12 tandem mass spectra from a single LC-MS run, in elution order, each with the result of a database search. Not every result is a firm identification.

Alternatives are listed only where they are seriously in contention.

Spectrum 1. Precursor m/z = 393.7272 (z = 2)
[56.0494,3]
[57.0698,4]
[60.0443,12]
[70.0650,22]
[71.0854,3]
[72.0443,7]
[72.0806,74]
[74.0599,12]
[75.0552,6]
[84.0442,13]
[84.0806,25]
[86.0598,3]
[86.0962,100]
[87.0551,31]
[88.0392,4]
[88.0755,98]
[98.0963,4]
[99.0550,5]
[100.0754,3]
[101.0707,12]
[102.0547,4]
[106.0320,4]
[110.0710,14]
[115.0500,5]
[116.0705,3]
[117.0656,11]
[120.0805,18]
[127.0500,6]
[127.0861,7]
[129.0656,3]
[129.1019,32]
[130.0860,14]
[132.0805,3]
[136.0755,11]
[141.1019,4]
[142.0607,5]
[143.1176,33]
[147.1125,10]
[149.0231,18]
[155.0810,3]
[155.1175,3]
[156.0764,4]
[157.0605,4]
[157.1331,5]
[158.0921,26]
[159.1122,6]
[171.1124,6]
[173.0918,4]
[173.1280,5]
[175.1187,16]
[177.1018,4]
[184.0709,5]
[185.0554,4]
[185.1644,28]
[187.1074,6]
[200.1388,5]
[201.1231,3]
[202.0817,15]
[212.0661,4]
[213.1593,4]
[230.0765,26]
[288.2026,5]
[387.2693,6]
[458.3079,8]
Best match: [+57.0215]-GDVAVIR
Est. probability: 65%
Next best: GD[+57.0215]VAVIR, probability 5%
Observed mass: 785.440 Da
Peak identities (best match): y1 175.1187, y2 288.2026, y3 387.2693, y4 458.3079, b1 115.0500, b2 230.0765, y1-NH3 158.0921, b2-H2O 212.0661, a1 87.0551, a2 202.0817, V immonium 72.0806, L/I immonium 86.0962, D immonium 88.0392

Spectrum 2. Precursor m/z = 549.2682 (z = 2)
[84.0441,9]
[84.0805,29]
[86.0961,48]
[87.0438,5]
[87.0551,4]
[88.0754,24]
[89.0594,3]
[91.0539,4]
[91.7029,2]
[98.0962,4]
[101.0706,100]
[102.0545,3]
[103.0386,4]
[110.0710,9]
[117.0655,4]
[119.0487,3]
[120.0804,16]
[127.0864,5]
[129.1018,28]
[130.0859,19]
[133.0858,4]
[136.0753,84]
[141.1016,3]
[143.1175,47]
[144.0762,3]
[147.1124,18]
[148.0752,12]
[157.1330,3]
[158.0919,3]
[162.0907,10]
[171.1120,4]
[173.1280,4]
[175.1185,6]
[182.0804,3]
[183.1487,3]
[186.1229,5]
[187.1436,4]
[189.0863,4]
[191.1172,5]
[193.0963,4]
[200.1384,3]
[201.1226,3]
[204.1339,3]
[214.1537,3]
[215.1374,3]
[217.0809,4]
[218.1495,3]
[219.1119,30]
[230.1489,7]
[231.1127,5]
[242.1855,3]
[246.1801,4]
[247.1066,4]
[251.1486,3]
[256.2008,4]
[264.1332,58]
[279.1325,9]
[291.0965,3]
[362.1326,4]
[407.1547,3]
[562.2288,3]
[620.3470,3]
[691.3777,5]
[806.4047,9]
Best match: DYQALM[+15.9949]NVK
Est. probability: 35%
Next best: [+57.0215]-AYDATC[+57.0215]LVK, probability 25%
Observed mass: 1096.522 Da
Peak identities (best match): y1 147.1124, y2 246.1801, y5 620.3470, y6 691.3777, b3 407.1547, y1-H2O 129.1018, y1-NH3 130.0859, Q-NH3 immonium 84.0441, K-NH3 immonium 84.0805, L/I immonium 86.0961, N immonium 87.0551, Q immonium 101.0706, Y immonium 136.0753

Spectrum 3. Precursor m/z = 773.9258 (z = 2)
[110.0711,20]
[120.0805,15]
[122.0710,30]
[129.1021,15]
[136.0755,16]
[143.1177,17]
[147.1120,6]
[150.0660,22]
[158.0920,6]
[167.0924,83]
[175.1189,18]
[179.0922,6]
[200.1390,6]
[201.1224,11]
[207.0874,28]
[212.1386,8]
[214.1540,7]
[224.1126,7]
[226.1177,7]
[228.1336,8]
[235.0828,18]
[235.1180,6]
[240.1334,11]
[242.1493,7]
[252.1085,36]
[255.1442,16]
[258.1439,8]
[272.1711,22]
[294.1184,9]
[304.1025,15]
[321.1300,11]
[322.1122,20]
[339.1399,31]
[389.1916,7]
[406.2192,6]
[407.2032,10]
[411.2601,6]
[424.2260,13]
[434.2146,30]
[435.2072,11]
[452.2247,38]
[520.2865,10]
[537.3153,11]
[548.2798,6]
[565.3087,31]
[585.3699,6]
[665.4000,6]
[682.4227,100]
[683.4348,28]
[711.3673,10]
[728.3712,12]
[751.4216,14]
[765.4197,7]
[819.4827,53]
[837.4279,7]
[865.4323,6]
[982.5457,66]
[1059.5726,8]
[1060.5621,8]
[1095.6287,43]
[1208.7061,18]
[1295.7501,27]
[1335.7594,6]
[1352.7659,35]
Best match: [+57.0215]-HGSIIYHPSLLPR
Est. probability: 75%
Next best: H[+57.0215]GSIIYHPSLLPR, probability 10%; [+57.0215]-HGSIIYHPSILPR, probability 5%
Observed mass: 1545.837 Da
Peak identities (best match): y1 175.1189, y2 272.1711, y5 585.3699, y6 682.4227, y7 819.4827, y8 982.5457, y9 1095.6287, y10 1208.7061, y11 1295.7501, y12 1352.7659, b2 252.1085, b3 339.1399, b4 452.2247, b5 565.3087, b6 728.3712, b7 865.4323, y1-NH3 158.0920, y2-NH3 255.1442, y6-NH3 665.4000, b3-H2O 321.1300, b4-H2O 434.2146, a1 167.0924, a2 224.1126, a4 424.2260, a5 537.3153, precursor-NH3 2+ 765.4197, int(SI) 201.1224, int(HP) 235.1180, int(GSI-H2O) 240.1334, int(GSI) 258.1439, int(PSLL) 411.2601, H immonium 110.0711, Y immonium 136.0755

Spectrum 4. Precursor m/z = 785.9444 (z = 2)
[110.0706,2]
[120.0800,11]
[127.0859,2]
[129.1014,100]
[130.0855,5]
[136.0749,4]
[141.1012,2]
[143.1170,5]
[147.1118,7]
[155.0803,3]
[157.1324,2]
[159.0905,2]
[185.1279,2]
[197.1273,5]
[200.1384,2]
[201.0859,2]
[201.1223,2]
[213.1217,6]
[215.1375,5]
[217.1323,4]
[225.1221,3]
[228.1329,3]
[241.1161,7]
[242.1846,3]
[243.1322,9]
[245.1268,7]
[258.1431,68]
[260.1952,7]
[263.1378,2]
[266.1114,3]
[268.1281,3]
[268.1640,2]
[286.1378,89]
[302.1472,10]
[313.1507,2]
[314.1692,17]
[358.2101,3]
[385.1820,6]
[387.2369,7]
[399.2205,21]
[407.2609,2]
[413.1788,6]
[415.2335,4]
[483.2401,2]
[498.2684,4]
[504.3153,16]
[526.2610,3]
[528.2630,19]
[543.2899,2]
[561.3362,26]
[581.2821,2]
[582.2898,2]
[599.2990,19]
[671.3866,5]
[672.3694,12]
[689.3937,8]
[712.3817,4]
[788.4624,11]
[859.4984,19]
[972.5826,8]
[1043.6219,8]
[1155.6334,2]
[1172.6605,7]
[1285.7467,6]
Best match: [+57.0215]-VEIEAIAVQGPFIK
Est. probability: 70%
Observed mass: 1569.874 Da
Peak identities: y1 147.1118, y2 260.1952, y3 407.2609, y4 504.3153, y5 561.3362, y6 689.3937, y7 788.4624, y8 859.4984, y9 972.5826, y10 1043.6219, y11 1172.6605, y12 1285.7467, b2 286.1378, b3 399.2205, b4 528.2630, b5 599.2990, b6 712.3817, y1-NH3 130.0855, y2-H2O 242.1846, y6-NH3 672.3694, y11-NH3 1155.6334, b2-H2O 268.1281, a1 129.1014, a2 258.1431, int(GP-CO) 127.0859, int(GP) 155.0803, int(AI-CO) 157.1324, int(AI) 185.1279, int(VQ-CO) 200.1384, int(EA) 201.0859, int(EI-CO) 215.1375, int(PF-CO) 217.1323, int(EI-H2O) 225.1221, int(VQ) 228.1329, int(EI) 243.1322, int(PF) 245.1268, int(GPF) 302.1472, int(IEA) 314.1692, int(PFI) 358.2101, int(GPFI) 415.2335, F immonium 120.0800

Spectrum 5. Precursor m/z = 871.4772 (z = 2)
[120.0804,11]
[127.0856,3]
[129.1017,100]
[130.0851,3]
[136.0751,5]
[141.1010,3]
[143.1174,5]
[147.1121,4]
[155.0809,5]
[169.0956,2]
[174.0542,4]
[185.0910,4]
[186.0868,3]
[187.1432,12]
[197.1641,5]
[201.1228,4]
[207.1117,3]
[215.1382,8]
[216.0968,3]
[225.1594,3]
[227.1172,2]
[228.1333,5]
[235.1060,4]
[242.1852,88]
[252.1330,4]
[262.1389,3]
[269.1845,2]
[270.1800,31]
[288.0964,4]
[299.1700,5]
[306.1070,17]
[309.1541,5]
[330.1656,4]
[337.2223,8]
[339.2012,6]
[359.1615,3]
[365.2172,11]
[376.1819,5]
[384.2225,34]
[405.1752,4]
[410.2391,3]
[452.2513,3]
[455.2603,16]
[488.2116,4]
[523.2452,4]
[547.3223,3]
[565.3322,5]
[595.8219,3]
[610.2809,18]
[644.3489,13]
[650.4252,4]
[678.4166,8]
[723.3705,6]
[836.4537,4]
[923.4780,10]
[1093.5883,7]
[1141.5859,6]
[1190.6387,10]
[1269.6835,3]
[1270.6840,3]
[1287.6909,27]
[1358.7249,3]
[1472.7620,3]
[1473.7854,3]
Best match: [+57.0215]-VLNAPPGISLISFNDK
Est. probability: 70%
Observed mass: 1740.940 Da
Peak identities: y1 147.1121, y2 262.1389, y3 376.1819, y4 523.2452, y5 610.2809, y6 723.3705, y7 836.4537, y8 923.4780, y10 1093.5883, y11 1190.6387, y11 2+ 595.8219, y12 1287.6909, y12 2+ 644.3489, y13 1358.7249, y14 1472.7620, b2 270.1800, b3 384.2225, b4 455.2603, y1-NH3 130.0851, y12-H2O 1269.6835, a1 129.1017, a2 242.1852, int(PG-CO) 127.0856, int(AP-CO) 141.1010, int(PG) 155.0809, int(AP) 169.0956, int(NA) 186.0868, int(IS) 201.1228, int(SF-CO) 207.1117, int(LN) 228.1333, int(SF) 235.1060, int(PPG) 252.1330, int(LNA) 299.1700, int(PPGI) 365.2172, int(PPGIS) 452.2513, int(PPGISL) 565.3322, F immonium 120.0804, y12-H2O iso1 1270.6840

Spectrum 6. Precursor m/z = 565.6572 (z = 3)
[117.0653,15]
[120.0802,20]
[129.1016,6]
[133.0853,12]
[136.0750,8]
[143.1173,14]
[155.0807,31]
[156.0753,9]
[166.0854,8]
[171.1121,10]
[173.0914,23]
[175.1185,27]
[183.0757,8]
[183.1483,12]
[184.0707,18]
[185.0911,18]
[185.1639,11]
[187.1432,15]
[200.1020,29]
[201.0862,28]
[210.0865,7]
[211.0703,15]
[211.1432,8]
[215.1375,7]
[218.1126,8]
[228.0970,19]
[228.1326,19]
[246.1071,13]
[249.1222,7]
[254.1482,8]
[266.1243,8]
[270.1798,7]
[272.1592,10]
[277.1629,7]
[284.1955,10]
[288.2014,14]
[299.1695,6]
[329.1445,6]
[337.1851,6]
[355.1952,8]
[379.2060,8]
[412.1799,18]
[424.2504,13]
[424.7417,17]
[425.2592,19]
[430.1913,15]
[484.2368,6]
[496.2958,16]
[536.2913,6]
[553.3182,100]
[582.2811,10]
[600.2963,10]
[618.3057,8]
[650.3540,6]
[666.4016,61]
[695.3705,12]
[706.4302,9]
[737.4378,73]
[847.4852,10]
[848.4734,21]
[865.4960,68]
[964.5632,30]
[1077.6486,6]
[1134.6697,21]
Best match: [+57.0215]-STTTIGLVQALGAHLR
Est. probability: 75%
Observed mass: 1693.950 Da
Peak identities: y1 175.1185, y2 288.2014, y3 425.2592, y4 496.2958, y5 553.3182, y5 2+ 277.1629, y6 666.4016, y7 737.4378, y8 865.4960, y9 964.5632, y10 1077.6486, y11 1134.6697, b2 246.1071, b6 618.3057, y5-NH3 536.2913, y8-NH3 848.4734, y8-NH3 2+ 424.7417, b2-H2O 228.0970, b3-H2O 329.1445, b4-H2O 430.1913, b6-H2O 600.2963, b14-H2O 2+ 695.3705, a1 117.0653, a2 218.1126, int(IG-CO) 143.1173, int(IG) 171.1121, int(TI-CO) 187.1432, int(QA) 200.1020, int(TI) 215.1375, int(VQ) 228.1326, int(TIG-H2O) 254.1482, int(GAH) 266.1243, int(GLV) 270.1798, int(TIG) 272.1592, int(IGL) 284.1955, int(VQA) 299.1695, int(LGAH) 379.2060

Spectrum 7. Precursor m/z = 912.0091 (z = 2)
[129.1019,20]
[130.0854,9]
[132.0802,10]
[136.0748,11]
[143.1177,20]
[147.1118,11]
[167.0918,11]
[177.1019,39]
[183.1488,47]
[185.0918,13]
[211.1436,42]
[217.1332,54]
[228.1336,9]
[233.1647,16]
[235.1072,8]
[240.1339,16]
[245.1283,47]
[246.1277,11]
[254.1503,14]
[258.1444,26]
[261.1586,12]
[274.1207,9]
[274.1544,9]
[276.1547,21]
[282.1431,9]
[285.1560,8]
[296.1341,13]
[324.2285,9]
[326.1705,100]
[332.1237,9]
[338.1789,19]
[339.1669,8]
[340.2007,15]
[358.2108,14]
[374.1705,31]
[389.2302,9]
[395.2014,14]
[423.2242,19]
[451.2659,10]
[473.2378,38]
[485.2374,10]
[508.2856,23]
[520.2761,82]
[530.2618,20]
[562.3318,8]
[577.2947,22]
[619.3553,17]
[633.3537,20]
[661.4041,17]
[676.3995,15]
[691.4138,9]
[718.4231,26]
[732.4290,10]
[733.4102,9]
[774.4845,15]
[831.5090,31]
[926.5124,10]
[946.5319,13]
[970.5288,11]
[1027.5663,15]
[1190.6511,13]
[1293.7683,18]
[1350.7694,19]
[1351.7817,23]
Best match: FPLDPLITH[+57.0215]VLPFEK
Est. probability: 75%
Observed mass: 1822.004 Da
Peak identities: y1 147.1118, y2 276.1547, y3 423.2242, y4 520.2761, y5 633.3537, y6 732.4290, y7 926.5124, y8 1027.5663, y11 1350.7694, y12 2+ 733.4102, b2 245.1283, b3 358.2108, b4 473.2378, b10 1190.6511, y1-H2O 129.1019, y1-NH3 130.0854, y2-H2O 258.1444, b3-H2O 340.2007, a2 217.1332, int(PLI) 324.2285, int(PLD) 326.1705, int(PFE) 374.1705, int(TH[+57.0215]V) 395.2014, int(ITH[+57.0215]V) 508.2856, int(PLITH[+57.0215]) 619.3553, int(PLITH[+57.0215]V) 718.4231, y11 iso1 1351.7817

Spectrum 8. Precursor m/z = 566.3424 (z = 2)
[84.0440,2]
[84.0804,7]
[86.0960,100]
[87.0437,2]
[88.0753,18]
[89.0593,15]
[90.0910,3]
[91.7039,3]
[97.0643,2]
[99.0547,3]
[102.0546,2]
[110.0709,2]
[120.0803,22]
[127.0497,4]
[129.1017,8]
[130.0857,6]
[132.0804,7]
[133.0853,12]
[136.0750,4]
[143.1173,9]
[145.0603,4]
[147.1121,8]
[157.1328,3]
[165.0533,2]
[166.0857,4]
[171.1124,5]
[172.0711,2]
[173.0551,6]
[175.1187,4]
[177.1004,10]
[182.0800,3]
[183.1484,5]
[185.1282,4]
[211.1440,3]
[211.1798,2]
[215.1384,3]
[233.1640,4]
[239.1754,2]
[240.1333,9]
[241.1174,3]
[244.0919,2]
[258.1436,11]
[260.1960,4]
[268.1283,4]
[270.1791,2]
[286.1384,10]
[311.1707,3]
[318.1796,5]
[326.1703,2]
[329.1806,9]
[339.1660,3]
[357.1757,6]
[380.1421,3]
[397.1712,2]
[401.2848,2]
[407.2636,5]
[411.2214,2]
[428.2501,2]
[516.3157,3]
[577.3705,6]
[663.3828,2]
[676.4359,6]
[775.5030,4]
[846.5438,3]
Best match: DGIAVVGIFLK
Est. probability: 99%
Bonds covered: 8 of 10; Observed mass: 1130.670 Da; Residues whose order the peaks leave open: D1-G2, G7-I8
Peak identities: y1 147.1121, y2 260.1960, y3 407.2636, y5 577.3705, y6 676.4359, y7 775.5030, y8 846.5438, b2 173.0551, b3 286.1384, b4 357.1757, y1-H2O 129.1017, y1-NH3 130.0857, b3-H2O 268.1283, b4-H2O 339.1660, a2 145.0603, a3 258.1436, a4 329.1806, int(GI-CO) 143.1173, int(IA-CO) 157.1328, int(GI) 171.1124, int(IA) 185.1282, int(AVV) 270.1791, int(GIF) 318.1796, K-NH3 immonium 84.0804, L/I immonium 86.0960, F immonium 120.0803

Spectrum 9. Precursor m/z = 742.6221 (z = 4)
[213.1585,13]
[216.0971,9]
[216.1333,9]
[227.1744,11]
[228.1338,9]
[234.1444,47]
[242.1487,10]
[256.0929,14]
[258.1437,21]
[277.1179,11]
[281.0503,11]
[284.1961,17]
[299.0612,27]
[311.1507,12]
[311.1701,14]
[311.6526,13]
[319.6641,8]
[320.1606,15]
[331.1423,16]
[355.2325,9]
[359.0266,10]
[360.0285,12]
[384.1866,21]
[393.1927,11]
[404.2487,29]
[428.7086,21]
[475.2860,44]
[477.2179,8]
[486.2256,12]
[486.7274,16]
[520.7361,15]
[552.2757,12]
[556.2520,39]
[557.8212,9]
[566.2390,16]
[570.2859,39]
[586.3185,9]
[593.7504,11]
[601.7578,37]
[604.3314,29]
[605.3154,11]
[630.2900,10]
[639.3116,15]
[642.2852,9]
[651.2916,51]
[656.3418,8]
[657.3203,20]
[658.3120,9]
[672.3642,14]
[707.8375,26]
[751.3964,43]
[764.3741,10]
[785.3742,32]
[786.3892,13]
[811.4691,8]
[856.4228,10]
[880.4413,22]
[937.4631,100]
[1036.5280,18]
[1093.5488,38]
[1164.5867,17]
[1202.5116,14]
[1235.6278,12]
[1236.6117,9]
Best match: IVQLLGQC[+57.0215]DAEIFQEEGQIMPTYQR with an M+1 precursor
Est. probability: 35%
Observed mass: 2966.459 Da (M+1 peak)
Peak identities: y8 1036.5280, y9 1093.5488, b2 213.1585

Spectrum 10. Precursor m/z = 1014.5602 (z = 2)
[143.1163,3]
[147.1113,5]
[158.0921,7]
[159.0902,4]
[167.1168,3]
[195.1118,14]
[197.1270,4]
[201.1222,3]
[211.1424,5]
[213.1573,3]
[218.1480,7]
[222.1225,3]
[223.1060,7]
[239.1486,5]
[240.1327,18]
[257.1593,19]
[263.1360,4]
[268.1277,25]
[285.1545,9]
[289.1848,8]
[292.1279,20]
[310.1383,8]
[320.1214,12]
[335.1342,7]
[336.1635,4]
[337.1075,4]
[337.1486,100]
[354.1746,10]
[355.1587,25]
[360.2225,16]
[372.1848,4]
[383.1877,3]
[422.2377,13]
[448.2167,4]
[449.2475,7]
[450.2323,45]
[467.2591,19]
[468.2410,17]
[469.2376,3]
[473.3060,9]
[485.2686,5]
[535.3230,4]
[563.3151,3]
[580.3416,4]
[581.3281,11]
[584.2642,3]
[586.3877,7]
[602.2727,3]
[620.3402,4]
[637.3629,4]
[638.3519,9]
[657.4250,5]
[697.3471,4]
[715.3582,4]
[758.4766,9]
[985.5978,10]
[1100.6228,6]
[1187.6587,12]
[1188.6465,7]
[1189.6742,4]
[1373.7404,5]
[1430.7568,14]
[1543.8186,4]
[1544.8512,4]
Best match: [+57.0215]-QVSLLGWSDGGITALIAAAK
Est. probability: 45%
Observed mass: 2027.106 Da
Peak identities: y1 147.1113, y2 218.1480, y3 289.1848, y4 360.2225, y5 473.3060, y6 586.3877, y7 657.4250, y8 758.4766, y11 985.5978, y12 1100.6228, y13 1187.6587, y14 1373.7404, y15 1430.7568, y16 1543.8186, b2 285.1545, b3 372.1848, b4 485.2686, y2-NH3 201.1222, b2-NH3 268.1277, b3-H2O 354.1746, b3-NH3 355.1587, b4-H2O 467.2591, b4-NH3 468.2410, b5-H2O 580.3416, b5-NH3 581.3281, b6-H2O 637.3629, b6-NH3 638.3519, a1 158.0921, a2 257.1593, W immonium 159.0902

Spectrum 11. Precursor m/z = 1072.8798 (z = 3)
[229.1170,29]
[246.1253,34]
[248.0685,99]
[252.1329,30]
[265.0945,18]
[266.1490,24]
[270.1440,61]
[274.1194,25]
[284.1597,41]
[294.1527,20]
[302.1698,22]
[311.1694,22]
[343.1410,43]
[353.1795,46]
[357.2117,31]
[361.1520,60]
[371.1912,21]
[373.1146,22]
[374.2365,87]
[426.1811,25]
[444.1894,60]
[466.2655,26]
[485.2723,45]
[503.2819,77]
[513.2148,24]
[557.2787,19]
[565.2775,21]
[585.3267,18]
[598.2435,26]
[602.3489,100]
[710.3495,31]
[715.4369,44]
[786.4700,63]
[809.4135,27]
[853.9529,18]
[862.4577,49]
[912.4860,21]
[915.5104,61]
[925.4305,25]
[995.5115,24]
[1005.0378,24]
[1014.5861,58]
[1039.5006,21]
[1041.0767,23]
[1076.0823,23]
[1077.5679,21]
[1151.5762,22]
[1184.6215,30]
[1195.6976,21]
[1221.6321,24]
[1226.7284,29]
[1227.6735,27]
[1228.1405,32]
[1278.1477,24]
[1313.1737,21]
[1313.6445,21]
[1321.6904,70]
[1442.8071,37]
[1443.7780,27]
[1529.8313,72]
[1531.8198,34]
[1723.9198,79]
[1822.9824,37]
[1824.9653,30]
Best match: TLSC[+57.0215]LSTSTDAASVVH[+57.0215]STDLVVEAIVENLK
Est. probability: 90%
Bonds covered: 17 of 29; Observed mass: 3215.618 Da; Residues whose order the peaks leave open: T1-S3, C4-L5, T7-D10, S13-V14, T18-D19, L20-V21, N28-K30
Peak identities: y3 374.2365, y4 503.2819, y5 602.3489, y6 715.4369, y7 786.4700, y8 915.5104, y9 1014.5861, y11 1226.7284, y13 1442.8071, y14 1529.8313, y15 1723.9198, y15 2+ 862.4577, y16 1822.9824, y18 2+ 1005.0378, y20 2+ 1076.0823, y24 2+ 1278.1477, y25 2+ 1321.6904, b3 302.1698, b22 2+ 1151.5762, y3-NH3 357.2117, y4-H2O 485.2723, y5-NH3 585.3267, y15-NH3 2+ 853.9529, y25-NH3 2+ 1313.1737, b3-H2O 284.1597, b4-H2O 444.1894, b5-H2O 557.2787, int(DL) 229.1170, int(C[+57.0215]L-CO) 246.1253, int(SC[+57.0215]) 248.0685, int(C[+57.0215]L) 274.1194, int(VH[+57.0215]) 294.1527, int(LSC[+57.0215]-H2O) 343.1410, int(LSC[+57.0215]) 361.1520

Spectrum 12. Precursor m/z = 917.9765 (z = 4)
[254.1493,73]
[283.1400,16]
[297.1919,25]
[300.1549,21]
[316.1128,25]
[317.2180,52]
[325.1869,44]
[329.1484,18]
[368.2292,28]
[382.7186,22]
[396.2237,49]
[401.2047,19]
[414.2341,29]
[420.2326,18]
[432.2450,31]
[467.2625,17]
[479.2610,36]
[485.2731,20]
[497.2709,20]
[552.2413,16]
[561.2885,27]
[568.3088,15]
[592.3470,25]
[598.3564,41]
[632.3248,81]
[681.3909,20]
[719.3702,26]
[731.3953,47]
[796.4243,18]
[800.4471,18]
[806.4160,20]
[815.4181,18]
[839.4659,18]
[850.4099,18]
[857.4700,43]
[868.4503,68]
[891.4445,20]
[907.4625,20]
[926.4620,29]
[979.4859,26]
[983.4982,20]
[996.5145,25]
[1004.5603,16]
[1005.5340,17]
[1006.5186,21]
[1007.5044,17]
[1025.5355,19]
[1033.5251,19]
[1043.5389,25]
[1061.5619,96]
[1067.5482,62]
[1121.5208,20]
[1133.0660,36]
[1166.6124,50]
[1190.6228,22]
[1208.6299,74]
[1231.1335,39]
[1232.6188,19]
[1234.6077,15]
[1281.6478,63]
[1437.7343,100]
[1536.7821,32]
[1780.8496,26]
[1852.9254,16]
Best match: [+57.0215]-KLDALTTGFGFPVGAATLADEVGVDVAQHVAEDLGK
Est. probability: 75%
Observed mass: 3667.877 Da
Peak identities: y3 317.2180, y4 432.2450, y5 561.2885, y6 632.3248, y7 731.3953, y8 868.4503, y9 996.5145, y10 1067.5482, y11 1166.6124, y12 1281.6478, y14 1437.7343, y14 2+ 719.3702, y17 1780.8496, y18 2+ 926.4620, y20 2+ 1033.5251, y23 2+ 1133.0660, y25 2+ 1231.1335, b3 414.2341, b4 485.2731, b5 598.3564, b7 800.4471, b8 857.4700, b10 1061.5619, b11 1208.6299, y9-NH3 979.4859, b3-H2O 396.2237, b4-H2O 467.2625, b6-H2O 681.3909, b8-H2O 839.4659, b8-H2O 2+ 420.2326, b10-H2O 1043.5389, b11-H2O 1190.6228, int(PVG) 254.1493, int(LDA) 300.1549, int(ADE) 316.1128, int(PVGA) 325.1869, int(DALT) 401.2047, int(PVGAAT) 497.2709

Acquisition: Runs compare knockout and wild-type samples across two acquisition batches. The later batch pairs liver and lung samples from individual knockout and wild-type animals; the earlier batch splits samples into H and L groups. The proteins underwent trypsin digestion. For these spectra the fragmentation method was HCD.